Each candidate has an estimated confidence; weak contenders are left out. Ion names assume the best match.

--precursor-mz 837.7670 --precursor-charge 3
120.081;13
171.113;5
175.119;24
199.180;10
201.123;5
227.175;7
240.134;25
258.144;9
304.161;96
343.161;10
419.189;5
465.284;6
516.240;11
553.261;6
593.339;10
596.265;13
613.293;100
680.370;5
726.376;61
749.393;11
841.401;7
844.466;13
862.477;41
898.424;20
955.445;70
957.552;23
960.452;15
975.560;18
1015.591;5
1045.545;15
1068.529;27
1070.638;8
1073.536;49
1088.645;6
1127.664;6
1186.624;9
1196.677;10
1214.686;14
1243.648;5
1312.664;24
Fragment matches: 175.119: y1 +R | 304.161: y2 +E | 419.189: y3 +D | 516.240: y4 +P | 613.293: y5 +P | 726.376: y6 +L | 841.401: y7 +D | 898.424: y8 +G | 955.445: y9 +G | 1068.529: y10 +L | 227.175: b2 +LL | 465.284: b4 +TH | 593.339: b5 +Q | 680.370: b6 +S | 960.452: b8 +S(ph)L | 1073.536: b9 +L | 1186.624: b10 +L | 1243.648: b11 +G | 596.265: y5-NH3 | 749.393: b7-H3PO4 | 862.477: b8-H3PO4 | 975.560: b9-H3PO4 | 1088.645: b10-H3PO4 | 1312.664: b12-H2O | 844.466: b17-H3PO4++ | 199.180: a2 | 1045.545: a9 | 171.113: int(LG) | 201.123: int(SL) | 240.134: int(LGS-H2O) | 258.144: int(LGS) | 343.161: int(LGGD)
Top hit: LLTHQSS(ph)LLLGSLLGGDLPPDER, 85%; or LLTHQS(ph)SLLLGSLLGGDLPPDER, 15%
Same sequence; the site is what is uncertain.
Mods: phosphorylation on S7
Elemental formula: C107H180N29O38P
Intensity explained: 90%
Backbone bonds with an ion: 18 of 22
Measured neutral mass: 2510.279 Da
Order taken from the database: T3-H4, S7-L8, S12-L13

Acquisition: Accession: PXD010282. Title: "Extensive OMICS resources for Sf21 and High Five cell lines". The study's record names Spodoptera frugiperda and Trichoplusia ni. Recorded for this sample: strain: Sf21; material: cells; extract: tryptic peptides, high pH reversed-phase prefractionated; method: MaxQuant Andromeda peak list, HCD FTMS. Proteins were proteolysed with trypsin. Processing: isotope clusters collapsed and converted to charge 1; other peaks left as measured.